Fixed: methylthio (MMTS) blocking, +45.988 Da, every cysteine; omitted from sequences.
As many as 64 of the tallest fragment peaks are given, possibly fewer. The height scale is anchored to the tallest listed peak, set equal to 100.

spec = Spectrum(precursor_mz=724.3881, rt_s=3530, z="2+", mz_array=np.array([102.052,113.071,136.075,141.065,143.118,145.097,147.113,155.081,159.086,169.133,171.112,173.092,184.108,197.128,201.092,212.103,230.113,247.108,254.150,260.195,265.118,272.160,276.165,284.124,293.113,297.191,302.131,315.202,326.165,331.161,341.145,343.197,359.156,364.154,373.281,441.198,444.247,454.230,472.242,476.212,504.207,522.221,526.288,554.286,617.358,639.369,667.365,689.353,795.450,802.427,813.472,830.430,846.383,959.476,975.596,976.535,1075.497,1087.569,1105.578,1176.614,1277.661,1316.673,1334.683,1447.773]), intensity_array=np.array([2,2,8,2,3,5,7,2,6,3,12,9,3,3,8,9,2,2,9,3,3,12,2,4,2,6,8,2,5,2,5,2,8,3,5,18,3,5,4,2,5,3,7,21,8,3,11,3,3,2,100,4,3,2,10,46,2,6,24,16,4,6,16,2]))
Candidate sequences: {"IGTAEYPVEDLIK": "99%"}
Mods: none
Elemental formula: C66H106N14O22
Calculated mass: 1446.7606 Da
Precursor mass error: +0.7 ppm
Intensity explained: 77%
Order not shown by the fragments: P7-D10
Explained peaks: 136.08 (Imm-Y) | 143.12 (a2) | 145.10 (TA-CO internal) | 147.11 (y1) | 155.08 (TA-H2O internal) | 169.13 (PV-CO internal) | 171.11 (b2) | 173.09 (TA internal) | 197.13 (PV internal) | 212.10 (GTA-H2O internal) | 230.11 (GTA internal) | 254.15 (b3-H2O) | 260.20 (y2) | 265.12 (EY-CO internal) | 272.16 (b3) | 293.11 (EY internal) | 315.20 (a4) | 343.20 (b4) | 359.16 (GTAE internal) | 373.28 (y3) | 441.20 (PVED internal) | 444.25 (a5) | 454.23 (b5-H2O) | 472.24 (b5) | 554.29 (PVEDL internal) | 667.37 (PVEDLI internal) | 813.47 (y7) | 976.54 (y8) | 1075.50 (b10) | 1087.57 (y9-H2O) | 1105.58 (y9) | 1176.61 (y10) | 1277.66 (y11) | 1316.67 (y12-H2O) | 1334.68 (y12) | 1447.77 (precursor)

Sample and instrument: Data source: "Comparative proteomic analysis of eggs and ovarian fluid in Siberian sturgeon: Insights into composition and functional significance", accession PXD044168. Sample species: Acipenser baerii. The proteins underwent trypsin digestion. The spectra were recorded on Orbitrap Exploris 480.